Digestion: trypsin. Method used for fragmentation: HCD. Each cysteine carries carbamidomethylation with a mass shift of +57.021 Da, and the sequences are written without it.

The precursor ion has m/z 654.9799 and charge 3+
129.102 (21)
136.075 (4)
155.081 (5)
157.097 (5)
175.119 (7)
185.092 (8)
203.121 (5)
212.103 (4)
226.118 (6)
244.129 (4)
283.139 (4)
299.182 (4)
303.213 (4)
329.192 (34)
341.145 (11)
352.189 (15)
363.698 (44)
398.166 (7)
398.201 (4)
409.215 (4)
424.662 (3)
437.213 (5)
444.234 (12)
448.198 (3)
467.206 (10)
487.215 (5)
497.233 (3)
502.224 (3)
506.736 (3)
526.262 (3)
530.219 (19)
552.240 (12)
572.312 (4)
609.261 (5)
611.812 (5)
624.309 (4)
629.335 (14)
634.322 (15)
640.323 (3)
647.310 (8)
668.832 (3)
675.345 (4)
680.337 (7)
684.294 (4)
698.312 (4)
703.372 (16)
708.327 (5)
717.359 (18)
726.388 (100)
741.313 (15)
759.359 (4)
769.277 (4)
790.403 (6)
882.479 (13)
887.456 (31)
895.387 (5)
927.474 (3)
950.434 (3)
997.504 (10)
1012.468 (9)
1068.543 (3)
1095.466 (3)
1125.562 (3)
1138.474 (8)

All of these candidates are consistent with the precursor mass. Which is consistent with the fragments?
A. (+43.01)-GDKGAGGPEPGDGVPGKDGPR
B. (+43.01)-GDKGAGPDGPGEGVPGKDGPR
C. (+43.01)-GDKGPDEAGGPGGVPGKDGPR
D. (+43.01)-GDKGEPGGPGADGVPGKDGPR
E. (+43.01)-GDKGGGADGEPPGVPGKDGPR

The answer is D, (+43.01)-GDKGEPGGPGADGVPGKDGPR.

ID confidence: very high, 99%
Annotated peaks:
| m/z | ion |
|---|---|
| 129.102 | GV-CO internal |
| 155.081 | PG internal |
| 157.097 | GV internal |
| 175.119 | y1 |
| 212.103 | PGG internal |
| 226.118 | PGA internal |
| 244.129 | DK internal |
| 283.139 | GPGA internal |
| 329.192 | y3 |
| 341.145 | GEPG internal |
| 363.698 | y7 2+ |
| 398.166 | PGADG internal |
| 398.201 | PGKD internal |
| 437.213 | PGGPGA internal |
| 448.198 | b10 2+ |
| 497.233 | PGADGV internal |
| 502.224 | a5 |
| 526.262 | y11-NH3 2+ |
| 530.219 | b5 |
| 572.312 | y5 |
| 609.261 | b6-H2O |
| 611.812 | y13 2+ |
| 629.335 | y6 |
| 640.323 | y14 2+ |
| 668.832 | y15 2+ |
| 684.294 | b7 |
| 717.359 | y16 2+ |
| 726.388 | y7 |
| 741.313 | b8 |
| 882.479 | y9 |
| 895.387 | b10 |
| 997.504 | y10 |
| 1068.543 | y11 |
| 1125.562 | y12 |
| 1138.474 | b13 |